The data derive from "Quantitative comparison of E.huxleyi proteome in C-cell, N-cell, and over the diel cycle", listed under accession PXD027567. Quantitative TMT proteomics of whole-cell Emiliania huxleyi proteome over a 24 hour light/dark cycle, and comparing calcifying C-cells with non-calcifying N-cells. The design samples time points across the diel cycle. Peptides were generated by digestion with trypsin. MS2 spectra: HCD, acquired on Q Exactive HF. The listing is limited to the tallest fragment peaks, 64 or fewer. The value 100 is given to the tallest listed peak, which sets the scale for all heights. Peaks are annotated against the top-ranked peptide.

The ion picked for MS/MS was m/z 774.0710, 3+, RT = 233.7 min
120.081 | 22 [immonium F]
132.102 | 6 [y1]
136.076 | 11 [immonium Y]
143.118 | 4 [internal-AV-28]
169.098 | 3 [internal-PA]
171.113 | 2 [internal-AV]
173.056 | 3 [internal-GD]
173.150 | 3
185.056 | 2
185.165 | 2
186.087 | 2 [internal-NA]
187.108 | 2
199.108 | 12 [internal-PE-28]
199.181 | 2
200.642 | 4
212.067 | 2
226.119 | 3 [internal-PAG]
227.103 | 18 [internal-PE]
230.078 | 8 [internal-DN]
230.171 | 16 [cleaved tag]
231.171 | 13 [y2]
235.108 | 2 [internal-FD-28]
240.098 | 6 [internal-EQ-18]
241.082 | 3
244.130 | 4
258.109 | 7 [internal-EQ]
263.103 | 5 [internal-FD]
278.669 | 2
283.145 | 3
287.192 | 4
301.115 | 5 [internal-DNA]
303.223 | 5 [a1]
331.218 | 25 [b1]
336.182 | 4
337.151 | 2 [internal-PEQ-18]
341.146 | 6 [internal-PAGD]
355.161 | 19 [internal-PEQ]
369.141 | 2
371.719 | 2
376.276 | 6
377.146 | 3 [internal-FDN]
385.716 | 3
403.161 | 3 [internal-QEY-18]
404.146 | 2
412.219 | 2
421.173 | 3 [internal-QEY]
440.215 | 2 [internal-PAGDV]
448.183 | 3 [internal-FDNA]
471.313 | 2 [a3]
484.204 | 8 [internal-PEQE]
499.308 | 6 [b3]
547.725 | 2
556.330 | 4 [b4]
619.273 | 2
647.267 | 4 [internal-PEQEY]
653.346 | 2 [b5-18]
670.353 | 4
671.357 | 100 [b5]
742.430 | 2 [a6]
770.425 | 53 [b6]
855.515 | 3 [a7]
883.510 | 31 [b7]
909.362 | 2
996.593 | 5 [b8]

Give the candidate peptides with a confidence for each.
- (+229.16)-TPAGDVLIPEQEYFDNAVL (confidence 99%)